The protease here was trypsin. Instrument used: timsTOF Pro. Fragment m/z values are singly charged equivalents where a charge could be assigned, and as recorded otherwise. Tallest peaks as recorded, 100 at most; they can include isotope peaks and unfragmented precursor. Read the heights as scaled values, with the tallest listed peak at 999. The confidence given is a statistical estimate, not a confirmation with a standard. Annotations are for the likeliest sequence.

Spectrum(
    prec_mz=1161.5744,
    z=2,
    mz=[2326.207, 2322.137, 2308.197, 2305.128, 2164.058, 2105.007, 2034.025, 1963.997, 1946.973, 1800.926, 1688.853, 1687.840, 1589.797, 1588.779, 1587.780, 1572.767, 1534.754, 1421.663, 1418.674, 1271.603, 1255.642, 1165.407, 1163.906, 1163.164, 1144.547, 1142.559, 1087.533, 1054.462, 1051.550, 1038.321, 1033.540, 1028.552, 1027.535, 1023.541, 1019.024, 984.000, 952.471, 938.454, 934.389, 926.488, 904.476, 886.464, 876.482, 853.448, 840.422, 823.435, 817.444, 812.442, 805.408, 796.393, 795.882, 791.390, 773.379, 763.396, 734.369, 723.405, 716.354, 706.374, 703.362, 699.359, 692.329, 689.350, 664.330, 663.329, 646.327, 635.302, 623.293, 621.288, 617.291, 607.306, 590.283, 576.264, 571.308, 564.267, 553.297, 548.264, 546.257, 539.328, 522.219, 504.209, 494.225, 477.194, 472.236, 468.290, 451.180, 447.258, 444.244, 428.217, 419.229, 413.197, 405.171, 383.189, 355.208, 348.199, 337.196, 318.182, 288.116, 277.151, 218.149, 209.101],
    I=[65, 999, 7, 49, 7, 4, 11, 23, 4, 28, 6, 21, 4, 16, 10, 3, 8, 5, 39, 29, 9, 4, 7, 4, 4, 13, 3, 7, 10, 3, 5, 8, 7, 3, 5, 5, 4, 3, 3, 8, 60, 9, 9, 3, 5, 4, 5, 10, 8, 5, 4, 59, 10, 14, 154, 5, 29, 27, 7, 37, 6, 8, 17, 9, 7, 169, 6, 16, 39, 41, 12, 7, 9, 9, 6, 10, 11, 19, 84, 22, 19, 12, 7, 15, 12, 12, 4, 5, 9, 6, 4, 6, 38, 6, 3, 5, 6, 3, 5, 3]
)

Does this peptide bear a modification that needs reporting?
Yes, it has carbamidomethylation on C16.

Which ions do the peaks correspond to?
2322.137 parent, 635.302 b6, 734.369 b7, 522.219 b5, 904.476 b9, 791.390 b8, 607.306 a6, 617.291 b6-18, 1418.674 y12, 355.208 y3, 699.359 y6, 1271.603 y11, 716.354 b7-18, 1800.926 y16, 706.374 a7, 1963.997 y17, 504.209 b5-18, 1687.840 y15, 494.225 a5, 539.328 y5, 1588.779 y14, 468.290 y4, 763.396 a8, 1142.559 y10, 447.258 AYLV internal, 451.180 SEAY internal, 812.442 y7, 773.379 b8-18, 1051.550 b10, 886.464 b9-18, 876.482 a9, 926.488 y8, 2164.058 y19, 1027.535 y9, 288.116 b3, 1688.853 y15 13C, 218.149 y2, 1033.540 b10-18, 318.182 GLF internal, 2105.007 b19, 1946.973 y17-17, 209.101 HA internal, 337.196 y3-18

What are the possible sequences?
ASEAYLVGLFEDTNLC[+57.0215]AIHAK
How sure: 0.99